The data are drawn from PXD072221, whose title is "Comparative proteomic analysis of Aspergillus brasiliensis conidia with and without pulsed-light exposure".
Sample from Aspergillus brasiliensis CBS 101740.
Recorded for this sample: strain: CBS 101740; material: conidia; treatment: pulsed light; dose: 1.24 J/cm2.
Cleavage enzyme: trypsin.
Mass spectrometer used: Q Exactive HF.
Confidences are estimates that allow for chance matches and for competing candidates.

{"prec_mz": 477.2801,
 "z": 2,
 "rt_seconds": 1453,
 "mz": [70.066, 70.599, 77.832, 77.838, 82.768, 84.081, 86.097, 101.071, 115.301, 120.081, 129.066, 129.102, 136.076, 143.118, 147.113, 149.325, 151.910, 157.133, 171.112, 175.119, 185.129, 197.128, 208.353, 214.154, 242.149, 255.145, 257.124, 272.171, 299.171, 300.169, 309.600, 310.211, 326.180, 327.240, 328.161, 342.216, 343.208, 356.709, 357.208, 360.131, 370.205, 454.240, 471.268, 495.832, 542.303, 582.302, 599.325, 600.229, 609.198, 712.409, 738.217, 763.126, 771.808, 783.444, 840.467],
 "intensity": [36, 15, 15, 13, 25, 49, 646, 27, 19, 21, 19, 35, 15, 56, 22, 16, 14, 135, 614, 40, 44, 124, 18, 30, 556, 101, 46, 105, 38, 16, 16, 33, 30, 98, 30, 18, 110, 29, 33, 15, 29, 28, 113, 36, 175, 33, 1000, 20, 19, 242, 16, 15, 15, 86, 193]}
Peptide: LGALGAQAPR (prob. 0.99)
Elemental formula: C41H72N14O12; Theoretical neutral mass: 952.5454 Da; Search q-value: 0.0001; From protein: 5-methyltetrahydropteroyltriglutamate--homocysteine S-methyltransferase (ASPBRDRAFT_31046, A0A1L9UI03); Residues: 238-247; Taxon: Aspergillus brasiliensis; Measured neutral mass: 952.546 Da; Residues whose order the peaks leave open: none
Peaks accounted for: 599.325 [y6], 86.097 [immonium L/I], 171.112 [b2], 242.149 [b3], 712.409 [y7], 840.467 [y9], 542.303 [y5], 157.133 [int(AL-CO)], 471.268 [y4], 343.208 [y3], 272.171 [y2], 255.145 [y2-NH3], 783.444 [y8], 143.118 [a2], 257.124 [int(GAQ)], 185.129 [int(AL)], 175.119 [y1], 299.171 [int(GALG)], 70.066 [immonium P], 582.302 [y6-NH3], 328.161 [int(GAQA)], 326.180 [y3-NH3], 214.154 [a3], 356.709 [y7 2+], 370.205 [int(LGAQ)], 454.240 [y4-NH3], 101.071 [immonium Q], 129.066 [int(GA)], 300.169 [y6 2+]